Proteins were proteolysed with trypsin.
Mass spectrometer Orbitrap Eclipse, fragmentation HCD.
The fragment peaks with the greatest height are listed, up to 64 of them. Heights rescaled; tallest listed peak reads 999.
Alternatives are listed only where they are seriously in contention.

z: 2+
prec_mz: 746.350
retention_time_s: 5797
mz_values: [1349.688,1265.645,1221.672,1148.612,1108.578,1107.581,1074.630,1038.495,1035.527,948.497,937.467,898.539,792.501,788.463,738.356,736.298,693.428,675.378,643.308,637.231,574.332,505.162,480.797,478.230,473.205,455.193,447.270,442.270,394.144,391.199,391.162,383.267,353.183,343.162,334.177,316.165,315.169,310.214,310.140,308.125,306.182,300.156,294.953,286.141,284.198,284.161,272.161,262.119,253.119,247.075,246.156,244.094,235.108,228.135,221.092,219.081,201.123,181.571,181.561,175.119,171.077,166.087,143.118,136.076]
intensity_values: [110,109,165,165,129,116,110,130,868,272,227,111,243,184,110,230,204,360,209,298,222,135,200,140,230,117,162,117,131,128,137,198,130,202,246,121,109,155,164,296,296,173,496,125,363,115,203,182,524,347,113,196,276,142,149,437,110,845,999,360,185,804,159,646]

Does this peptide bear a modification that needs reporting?
Affirmative: acetylation on K8.

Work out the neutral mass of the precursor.
Multiplying (m/z − 1.00728) by 2 gives a neutral mass of 1490.685 Da.

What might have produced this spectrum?
DMFNEVLK(ac)YGSF
Probability: 99%
Lower-ranked matches: none found

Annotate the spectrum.
imm. Y	136.076
imm. K(ac)	143.118
y1	166.087
a2	219.081
y2-H2O	235.108
b2	247.075
y2	253.119
YGS internal	308.125
y3	310.140
NEV internal	343.162
VLK(ac) internal	383.267
FNE internal	391.162
K(ac)YG internal	391.199
b3	394.144
y4-H2O	455.193
y4	473.205
K(ac)YGS internal	478.230
b5	637.231
y5	643.308
b6	736.298

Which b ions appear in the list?
b2, b3, b5 and b6.

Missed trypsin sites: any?
There are none.